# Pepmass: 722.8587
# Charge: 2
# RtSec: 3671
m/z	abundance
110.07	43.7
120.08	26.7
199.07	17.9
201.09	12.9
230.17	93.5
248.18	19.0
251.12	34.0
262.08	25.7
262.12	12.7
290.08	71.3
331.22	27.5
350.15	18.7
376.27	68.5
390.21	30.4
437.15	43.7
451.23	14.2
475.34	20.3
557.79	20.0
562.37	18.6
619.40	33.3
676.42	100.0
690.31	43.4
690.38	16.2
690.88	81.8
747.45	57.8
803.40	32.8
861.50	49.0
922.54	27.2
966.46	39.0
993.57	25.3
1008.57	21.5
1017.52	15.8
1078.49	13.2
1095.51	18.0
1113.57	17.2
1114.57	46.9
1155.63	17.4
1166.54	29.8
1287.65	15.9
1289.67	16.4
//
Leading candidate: C[+57.0215]EFFNAGGSVK[+229.1629] (prob. 99%)
Modifications: carbamidomethylation on C1 and a TMT 6/10/11-plex tag on K11
Calculated monoisotopic mass: 1443.7019 Da
Precursor mass error: +0.6 ppm
Share of listed intensity explained: 49%
Organism: Felis catus
Explained peaks:
- imm. F, 120.08
- cleaved tag, 230.17
- a2, 262.08
- internal FN, 262.12
- b2, 290.08
- y1, 376.27
- b3, 437.15
- y2, 475.34
- y3, 562.37
- y4, 619.40
- y5, 676.42
- y6, 747.45
- y7, 861.50
- y8, 1008.57
- y9, 1155.63

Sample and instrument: Origin (species): Felis catus. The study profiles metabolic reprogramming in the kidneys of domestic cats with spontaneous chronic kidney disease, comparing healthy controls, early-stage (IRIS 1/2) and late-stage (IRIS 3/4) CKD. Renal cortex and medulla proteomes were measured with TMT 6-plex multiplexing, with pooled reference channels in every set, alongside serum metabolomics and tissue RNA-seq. The sample: material: kidney cortex. The enzyme used for digestion was trypsin. Which instrument? Orbitrap Fusion Lumos.